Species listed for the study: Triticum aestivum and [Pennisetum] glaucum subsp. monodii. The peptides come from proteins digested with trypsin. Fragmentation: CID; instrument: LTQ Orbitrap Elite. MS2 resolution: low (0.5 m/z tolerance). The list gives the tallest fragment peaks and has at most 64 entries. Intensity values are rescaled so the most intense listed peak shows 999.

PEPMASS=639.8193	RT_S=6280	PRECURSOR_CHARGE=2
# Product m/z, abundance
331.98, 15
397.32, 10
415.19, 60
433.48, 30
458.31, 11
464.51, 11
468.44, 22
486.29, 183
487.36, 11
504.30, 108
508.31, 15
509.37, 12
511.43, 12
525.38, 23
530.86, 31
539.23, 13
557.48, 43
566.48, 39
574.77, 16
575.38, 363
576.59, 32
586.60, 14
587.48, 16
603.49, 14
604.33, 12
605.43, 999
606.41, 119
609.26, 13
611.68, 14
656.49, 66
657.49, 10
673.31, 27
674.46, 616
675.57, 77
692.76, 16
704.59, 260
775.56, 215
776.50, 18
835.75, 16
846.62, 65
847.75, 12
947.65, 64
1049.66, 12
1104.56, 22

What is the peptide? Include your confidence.
1. [Acetyl]-SAMTAAVPFWR, probability 99%

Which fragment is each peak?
[(605.43, "y4"), (674.46, "b7"), (575.38, "b6"), (704.59, "y5"), (775.56, "y6"), (486.29, "b5-18"), (606.41, "y4 M+1"), (504.30, "b5"), (675.57, "b7 M+1"), (656.49, "b7-18"), (846.62, "y7"), (947.65, "y8"), (415.19, "b4-18"), (557.48, "b6-18"), (566.48, "y10-18^2+"), (530.86, "y9-18^2+"), (433.48, "b4"), (1104.56, "b10"), (776.50, "y6 M+1"), (847.75, "y7 M+1"), (487.36, "b5-18 M+1"), (657.49, "b7-18 M+1")]

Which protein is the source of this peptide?
ATP synthase subunit epsilon, mitochondrial (CFC21_048083, A0A9R1FYT8, Triticum aestivum), residues 2 to 12; it is shared, with other genes numbering 3.

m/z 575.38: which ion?
That peak, m/z 575.38, is b6: the first 6 residues (SAMTAA), charge 1+.

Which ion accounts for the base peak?
m/z 605.43: y4, the last 4 residues (PFWR), charge 1+.